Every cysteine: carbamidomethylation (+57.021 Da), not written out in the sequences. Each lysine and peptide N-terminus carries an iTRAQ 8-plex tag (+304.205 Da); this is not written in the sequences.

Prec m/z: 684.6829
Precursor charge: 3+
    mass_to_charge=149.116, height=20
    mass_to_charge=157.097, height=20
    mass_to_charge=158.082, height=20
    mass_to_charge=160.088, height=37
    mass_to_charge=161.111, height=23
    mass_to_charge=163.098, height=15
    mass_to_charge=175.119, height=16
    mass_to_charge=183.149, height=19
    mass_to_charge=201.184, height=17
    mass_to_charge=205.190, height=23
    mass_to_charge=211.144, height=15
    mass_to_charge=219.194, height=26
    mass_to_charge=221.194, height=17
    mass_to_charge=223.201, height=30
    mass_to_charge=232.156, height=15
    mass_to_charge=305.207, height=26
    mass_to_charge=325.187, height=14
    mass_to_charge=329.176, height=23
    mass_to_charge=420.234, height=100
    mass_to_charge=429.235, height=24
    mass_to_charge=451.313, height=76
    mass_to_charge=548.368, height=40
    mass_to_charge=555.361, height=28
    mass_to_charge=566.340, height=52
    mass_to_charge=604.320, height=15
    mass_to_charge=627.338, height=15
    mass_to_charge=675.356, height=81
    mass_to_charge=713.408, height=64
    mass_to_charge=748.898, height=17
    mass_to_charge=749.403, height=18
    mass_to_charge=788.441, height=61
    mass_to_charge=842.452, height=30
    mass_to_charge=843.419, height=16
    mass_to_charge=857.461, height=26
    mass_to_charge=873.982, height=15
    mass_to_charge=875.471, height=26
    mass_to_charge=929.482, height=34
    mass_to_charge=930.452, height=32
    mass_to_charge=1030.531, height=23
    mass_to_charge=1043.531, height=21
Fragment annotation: 420.234 [b1], 451.313 [y1], 566.340 [y2], 604.320 [b3], 675.356 [b4], 713.408 [y3], 788.441 [b5], 842.452 [y4], 857.461 [b6-18], 875.471 [b6], 929.482 [y5], 1030.531 [y6]
Candidate: DPSALSM(+15.99)TSEFDK [confident]
Matched intensity: 49%
Bonds covered: 11 of 12
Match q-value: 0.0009
Protein: Pyridine nucleotide-disulfide oxidoreductase domain-containing protein 1 (PTTT1_LOCUS9729, A0A8J9TG59)
Location: 61-73
Residues the ladder does not order: P2-S3

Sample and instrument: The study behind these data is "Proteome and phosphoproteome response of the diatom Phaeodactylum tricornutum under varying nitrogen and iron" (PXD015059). The sample is from Phaeodactylum tricornutum. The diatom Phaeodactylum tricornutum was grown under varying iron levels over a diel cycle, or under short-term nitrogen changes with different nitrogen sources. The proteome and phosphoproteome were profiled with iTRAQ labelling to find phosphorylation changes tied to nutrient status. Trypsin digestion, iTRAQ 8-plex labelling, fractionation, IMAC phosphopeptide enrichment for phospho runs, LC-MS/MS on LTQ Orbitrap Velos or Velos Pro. Conditions of this sample: material: cells. The peptides result from digestion with trypsin. The measurements were made on LTQ Orbitrap Velos.